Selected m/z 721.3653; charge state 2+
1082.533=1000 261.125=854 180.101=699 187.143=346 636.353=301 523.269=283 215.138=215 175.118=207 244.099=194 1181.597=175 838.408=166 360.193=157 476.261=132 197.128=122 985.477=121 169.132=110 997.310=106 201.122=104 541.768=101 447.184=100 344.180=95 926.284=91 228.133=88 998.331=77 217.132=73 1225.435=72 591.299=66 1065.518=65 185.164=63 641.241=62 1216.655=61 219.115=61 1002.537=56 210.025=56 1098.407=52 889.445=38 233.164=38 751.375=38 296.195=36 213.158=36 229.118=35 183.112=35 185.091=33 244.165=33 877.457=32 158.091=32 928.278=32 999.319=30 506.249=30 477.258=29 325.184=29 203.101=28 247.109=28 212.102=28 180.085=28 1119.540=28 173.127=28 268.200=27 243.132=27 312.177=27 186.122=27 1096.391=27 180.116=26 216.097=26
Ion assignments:
y1-NH3 158.091
y1 175.118
b2-CH4SO 197.128
int. DI-CO 201.122
int. PN 212.102
int. M(+15.99)V-CO 219.115
int. DI 229.118
int. M(+15.99)V 247.109
b2 261.125
b3-CH4SO 296.195
y2 312.177
int. IPN 325.184
b3 360.193
int. PFSD 447.184
y4-NH3 506.249
y4 523.269
y9^2+ 541.768
y10^2+ 591.299
y5 636.353
y6 751.375
y7 838.408
y8 985.477
y9 1082.533
y10 1181.597
Candidate sequences:
#1 LM(+15.99)VPFSDIPNHR - 99%
Monoisotopic mass: 1440.7184 Da | Precursor mass error: -1.6 ppm | Share of listed intensity explained: 55% | Residues whose order the peaks leave open: L1-M2, P9-N10

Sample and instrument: The sample was digested using trypsin. How were the spectra acquired? On Q Exactive, using HCD.